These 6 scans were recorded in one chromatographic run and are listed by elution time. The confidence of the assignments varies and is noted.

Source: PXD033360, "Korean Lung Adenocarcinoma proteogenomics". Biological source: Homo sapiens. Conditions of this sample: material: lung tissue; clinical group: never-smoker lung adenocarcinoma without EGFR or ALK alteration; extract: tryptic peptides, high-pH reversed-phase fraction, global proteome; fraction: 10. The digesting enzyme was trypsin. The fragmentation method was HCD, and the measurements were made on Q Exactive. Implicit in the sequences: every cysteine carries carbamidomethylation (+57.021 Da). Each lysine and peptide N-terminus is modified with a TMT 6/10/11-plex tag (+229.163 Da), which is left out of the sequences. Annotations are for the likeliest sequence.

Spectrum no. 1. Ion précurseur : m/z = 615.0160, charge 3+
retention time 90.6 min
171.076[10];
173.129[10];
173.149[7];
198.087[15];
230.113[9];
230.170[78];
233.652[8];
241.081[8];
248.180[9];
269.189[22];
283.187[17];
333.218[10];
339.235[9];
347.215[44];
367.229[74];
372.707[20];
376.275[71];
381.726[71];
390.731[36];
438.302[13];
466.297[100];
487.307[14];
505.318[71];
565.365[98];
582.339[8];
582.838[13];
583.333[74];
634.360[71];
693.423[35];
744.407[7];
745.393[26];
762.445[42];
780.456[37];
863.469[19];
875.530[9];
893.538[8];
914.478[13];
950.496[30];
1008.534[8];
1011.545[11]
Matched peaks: 230.113 [int. TQ], 230.170 [intact tag], 233.652 [b2(2+)], 283.187 [b3(2+)], 339.235 [a1], 347.215 [b4(2+)], 367.229 [b1], 372.707 [y4-H2O(2+)], 376.275 [y1], 381.726 [b5-H2O(2+)], 390.731 [b5(2+)], 438.302 [a2], 466.297 [b2], 487.307 [y2-H2O], 505.318 [y2], 565.365 [b3], 634.360 [y3], 693.423 [b4], 744.407 [y4-H2O], 745.393 [y4-NH3], 762.445 [b5-H2O], 780.456 [b5], 863.469 [y5], 875.530 [b6-H2O], 893.538 [b6], 950.496 [y6]
Putative peptide: HVVQSISTQQ(deam)EK
Confidence in the match: secure, 99%
Precursor mass error: +0.5 ppm
Explained intensity: 82%
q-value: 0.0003
Taxon: Homo sapiens
Residues whose order the peaks leave open: T8-Q9

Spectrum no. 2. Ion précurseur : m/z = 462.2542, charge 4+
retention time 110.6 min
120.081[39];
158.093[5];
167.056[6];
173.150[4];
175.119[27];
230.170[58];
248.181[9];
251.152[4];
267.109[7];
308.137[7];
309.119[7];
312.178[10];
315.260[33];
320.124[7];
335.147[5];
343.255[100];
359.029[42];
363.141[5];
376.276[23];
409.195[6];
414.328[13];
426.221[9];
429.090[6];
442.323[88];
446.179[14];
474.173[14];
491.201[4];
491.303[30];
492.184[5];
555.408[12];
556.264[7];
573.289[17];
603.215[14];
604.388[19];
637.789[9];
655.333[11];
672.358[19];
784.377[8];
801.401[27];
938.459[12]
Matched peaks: 120.081 [immonium F], 158.093 [y1-NH3], 175.119 [y1], 230.170 [intact tag], 267.109 [int. HE], 312.178 [y2], 315.260 [a1], 343.255 [b1], 363.141 [int. N(-nh3)GAH], 409.195 [y3-NH3], 414.328 [a2], 426.221 [y3], 442.323 [b2], 555.408 [b3], 556.264 [y4-NH3], 573.289 [y4], 637.789 [y11-NH3(2+)], 655.333 [y5-NH3], 672.358 [y5], 784.377 [y6-NH3], 801.401 [y6], 938.459 [y7]
Putative peptide: IVLQN(-nh3)GAHEVFNHR
Confidence in the match: uncertain, 40%
Alternative assignments: IVLQ(-nh3)NGAHEVFNHR [outside chance, 30%]; something else [outside chance, 30%]

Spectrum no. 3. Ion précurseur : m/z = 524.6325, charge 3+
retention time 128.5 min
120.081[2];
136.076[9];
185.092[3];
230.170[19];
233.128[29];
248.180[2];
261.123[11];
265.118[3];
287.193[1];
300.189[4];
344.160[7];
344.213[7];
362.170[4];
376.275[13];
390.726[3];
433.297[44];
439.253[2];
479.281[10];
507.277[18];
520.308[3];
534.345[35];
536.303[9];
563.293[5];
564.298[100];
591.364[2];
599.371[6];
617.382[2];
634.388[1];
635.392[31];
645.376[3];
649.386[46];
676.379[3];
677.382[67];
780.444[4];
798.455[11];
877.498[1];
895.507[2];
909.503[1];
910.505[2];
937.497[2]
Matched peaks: 136.076 [immonium Y], 230.170 [intact tag], 233.128 [int. PY-CO], 261.123 [int. PY], 265.118 [int. YT], 287.193 [b1], 344.160 [int. PYT-H2O], 344.213 [b2], 362.170 [int. PYT], 376.275 [y1], 390.726 [y5-H2O(2+)], 433.297 [y2], 439.253 [y6-H2O(2+)], 479.281 [a3], 507.277 [b3], 534.345 [y3], 536.303 [a4], 564.298 [b4], 617.382 [y4-H2O], 635.392 [y4], 649.386 [a5], 677.382 [b5], 780.444 [y5-H2O], 798.455 [y5], 877.498 [y6-H2O], 895.507 [y6], 909.503 [a7], 937.497 [b7]
Putative peptide: GGYGLPYTTGK
Confidence in the match: secure, 99%
Precursor mass error: -0.3 ppm
Explained intensity: 93%
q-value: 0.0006
Taxon: Homo sapiens
Residues whose order the peaks leave open: none

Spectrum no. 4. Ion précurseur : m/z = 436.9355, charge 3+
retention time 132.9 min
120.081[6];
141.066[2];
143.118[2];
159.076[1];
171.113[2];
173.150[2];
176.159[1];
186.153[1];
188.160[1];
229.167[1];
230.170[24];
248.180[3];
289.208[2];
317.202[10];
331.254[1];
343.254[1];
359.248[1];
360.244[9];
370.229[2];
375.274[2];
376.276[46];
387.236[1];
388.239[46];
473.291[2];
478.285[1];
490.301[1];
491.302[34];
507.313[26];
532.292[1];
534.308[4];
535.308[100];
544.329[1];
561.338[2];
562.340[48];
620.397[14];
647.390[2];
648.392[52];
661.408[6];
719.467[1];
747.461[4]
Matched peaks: 120.081 [immonium F], 143.118 [int. VA-CO], 171.113 [int. VA], 230.170 [intact tag], 289.208 [a1], 317.202 [b1], 359.248 [y1-NH3], 360.244 [a2], 370.229 [b2-H2O], 376.276 [y1], 388.239 [b2], 473.291 [y2-H2O], 491.302 [y2], 507.313 [a3], 535.308 [b3], 544.329 [y3-H2O], 562.340 [y3], 620.397 [a4], 648.392 [b4], 661.408 [y4], 719.467 [a5], 747.461 [b5]
Putative peptide: SAFLVADK
Confidence in the match: secure, 99%
Precursor mass error: -0.6 ppm
Explained intensity: 94%
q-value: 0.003
Taxon: Homo sapiens
Residues whose order the peaks leave open: none

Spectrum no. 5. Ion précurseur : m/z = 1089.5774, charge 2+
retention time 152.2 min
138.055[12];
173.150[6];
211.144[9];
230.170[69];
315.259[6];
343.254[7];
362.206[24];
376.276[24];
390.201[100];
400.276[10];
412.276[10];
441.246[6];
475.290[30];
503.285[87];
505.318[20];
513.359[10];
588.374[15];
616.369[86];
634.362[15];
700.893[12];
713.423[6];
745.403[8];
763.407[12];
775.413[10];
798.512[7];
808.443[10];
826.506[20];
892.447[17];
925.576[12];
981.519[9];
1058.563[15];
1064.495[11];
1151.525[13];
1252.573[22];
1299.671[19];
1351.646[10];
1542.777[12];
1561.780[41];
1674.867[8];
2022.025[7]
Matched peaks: 211.144 [int. LP], 230.170 [intact tag], 362.206 [a1], 376.276 [y1], 390.201 [b1], 475.290 [a2], 503.285 [b2], 505.318 [y2], 588.374 [a3], 616.369 [b3], 634.362 [y3], 713.423 [b4], 763.407 [y4], 798.512 [a5], 826.506 [b5], 892.447 [y5], 925.576 [b6], 1064.495 [y7], 1151.525 [y8], 1252.573 [y9], 1351.646 [y10], 1561.780 [y12], 1674.867 [y13]
Putative peptide: CILPLVTSGDEEEEK at M+1
Confidence in the match: secure, 99%
Explained intensity: 80%
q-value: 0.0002
Taxon: Homo sapiens
Residues whose order the peaks leave open: G9-D10

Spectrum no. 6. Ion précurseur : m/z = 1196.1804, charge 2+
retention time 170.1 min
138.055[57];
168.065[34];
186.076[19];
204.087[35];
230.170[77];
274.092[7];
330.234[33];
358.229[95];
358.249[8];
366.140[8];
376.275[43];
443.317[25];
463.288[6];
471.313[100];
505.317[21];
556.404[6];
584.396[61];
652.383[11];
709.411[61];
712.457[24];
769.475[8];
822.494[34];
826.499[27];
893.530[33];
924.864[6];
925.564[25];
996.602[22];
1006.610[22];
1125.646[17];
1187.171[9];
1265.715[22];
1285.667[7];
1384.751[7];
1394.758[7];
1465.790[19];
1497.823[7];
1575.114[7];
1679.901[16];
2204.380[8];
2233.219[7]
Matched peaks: 230.170 [intact tag], 330.234 [a1], 358.229 [b1], 376.275 [y1], 443.317 [a2], 471.313 [b2], 505.317 [y2], 556.404 [a3], 584.396 [b3], 652.383 [y3], 709.411 [y4], 712.457 [b4], 769.475 [b5], 822.494 [y5], 826.499 [b6], 893.530 [y6], 925.564 [b7], 996.602 [b8], 1006.610 [y7], 1125.646 [b9], 1187.171 [p-NH3(2+)], 1265.715 [y9], 1285.667 [b10], 1384.751 [b11], 1394.758 [y10], 1465.790 [y11], 1497.823 [b12]
Putative peptide: QLIQGGVAECVLALGFEK at M+1
Confidence in the match: secure, 99%
Explained intensity: 79%
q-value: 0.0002
Taxon: Homo sapiens
Residues whose order the peaks leave open: none